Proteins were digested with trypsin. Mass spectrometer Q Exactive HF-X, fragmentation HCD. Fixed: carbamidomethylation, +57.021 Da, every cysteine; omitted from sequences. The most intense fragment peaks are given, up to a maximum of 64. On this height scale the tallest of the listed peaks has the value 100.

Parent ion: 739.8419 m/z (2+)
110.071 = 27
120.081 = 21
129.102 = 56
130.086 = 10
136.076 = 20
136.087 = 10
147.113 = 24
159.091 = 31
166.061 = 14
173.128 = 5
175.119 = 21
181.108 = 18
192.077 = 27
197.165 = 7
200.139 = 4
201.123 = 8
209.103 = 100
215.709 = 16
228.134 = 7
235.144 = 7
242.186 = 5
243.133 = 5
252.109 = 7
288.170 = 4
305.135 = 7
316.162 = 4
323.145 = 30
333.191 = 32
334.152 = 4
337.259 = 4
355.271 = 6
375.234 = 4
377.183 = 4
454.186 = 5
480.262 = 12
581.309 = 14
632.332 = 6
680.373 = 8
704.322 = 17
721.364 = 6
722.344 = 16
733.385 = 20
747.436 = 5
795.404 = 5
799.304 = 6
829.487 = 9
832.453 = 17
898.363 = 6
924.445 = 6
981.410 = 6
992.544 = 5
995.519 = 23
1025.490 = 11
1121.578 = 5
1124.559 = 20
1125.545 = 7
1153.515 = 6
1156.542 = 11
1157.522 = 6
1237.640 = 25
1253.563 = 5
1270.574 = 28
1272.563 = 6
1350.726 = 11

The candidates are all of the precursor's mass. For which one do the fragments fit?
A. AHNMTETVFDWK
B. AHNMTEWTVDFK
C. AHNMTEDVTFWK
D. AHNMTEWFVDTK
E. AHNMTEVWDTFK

The answer is C.

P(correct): 99%
Ions assigned: 110.071 is immonium H, 120.081 is immonium F, 129.102 is y1-18, 130.086 is y1-17, 147.113 is y1, 159.091 is immonium W, 173.128 is int VT-28, 181.108 is a2, 201.123 is int VT, 209.103 is b2, 252.109 is int HN, 305.135 is b3-18, 316.162 is y2-17, 323.145 is b3, 333.191 is y2, 334.152 is int FW, 454.186 is b4, 480.262 is y3, 581.309 is y4, 680.373 is y5, 704.322 is y11^2, 795.404 is y6, 799.304 is b7, 898.363 is b8, 924.445 is y7, 981.410 is b9-18, 1025.490 is y8, 1156.542 is y9, 1253.563 is y10-17, 1270.574 is y10